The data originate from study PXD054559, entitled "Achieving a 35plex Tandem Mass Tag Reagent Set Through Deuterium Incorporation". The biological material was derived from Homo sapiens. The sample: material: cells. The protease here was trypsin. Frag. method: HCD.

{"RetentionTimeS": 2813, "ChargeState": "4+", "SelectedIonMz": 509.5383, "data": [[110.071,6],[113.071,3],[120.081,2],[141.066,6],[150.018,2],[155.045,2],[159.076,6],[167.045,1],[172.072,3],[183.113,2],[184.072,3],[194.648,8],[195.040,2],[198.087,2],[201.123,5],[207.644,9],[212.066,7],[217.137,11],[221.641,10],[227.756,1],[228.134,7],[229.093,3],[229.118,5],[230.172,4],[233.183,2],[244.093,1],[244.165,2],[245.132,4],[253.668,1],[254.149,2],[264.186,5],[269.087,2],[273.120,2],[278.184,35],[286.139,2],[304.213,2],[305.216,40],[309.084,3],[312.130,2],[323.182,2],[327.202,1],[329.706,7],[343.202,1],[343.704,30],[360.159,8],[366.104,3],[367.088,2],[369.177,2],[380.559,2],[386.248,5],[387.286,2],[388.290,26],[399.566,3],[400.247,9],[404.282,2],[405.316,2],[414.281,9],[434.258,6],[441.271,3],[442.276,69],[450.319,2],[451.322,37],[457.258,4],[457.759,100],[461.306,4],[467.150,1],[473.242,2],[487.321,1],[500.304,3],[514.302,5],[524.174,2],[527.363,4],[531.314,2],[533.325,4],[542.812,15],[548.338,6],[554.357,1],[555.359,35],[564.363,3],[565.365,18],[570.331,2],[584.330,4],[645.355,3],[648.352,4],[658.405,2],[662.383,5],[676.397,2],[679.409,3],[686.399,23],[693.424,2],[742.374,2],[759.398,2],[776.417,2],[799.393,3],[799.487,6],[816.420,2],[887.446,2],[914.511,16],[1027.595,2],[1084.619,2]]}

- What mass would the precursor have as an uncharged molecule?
  Applying (m/z − 1.00728) × 4 yields 2034.124 Da.

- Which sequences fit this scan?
  [TMTpro]-HIMIDLGTGNNNK[TMTpro]
Confidence: 99%

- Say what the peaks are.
  110.071	imm. H
141.066	int. GT-H2O
159.076	int. GT
172.072	int. GN
201.123	int. ID-CO
217.137	int. IM-CO
221.641	b1 2+
229.093	int. NN
229.118	int. ID
245.132	int. IM
273.120	int. TGN
278.184	b2 2+
286.139	int. DLG
305.216	cleaved tag
343.704	b3 2+
360.159	int. MID
400.247	b4 2+
414.281	a1
442.276	b1
451.322	y1
457.759	b5 2+
473.242	int. IMID
514.302	b6 2+
527.363	a2
542.812	b7 2+
548.338	y2-NH3
555.359	b2
565.365	y2
584.330	b8-H2O 2+
658.405	a3
662.383	y3-NH3
679.409	y3
686.399	b3
799.487	b4
914.511	b5
1027.595	b6
1084.619	b7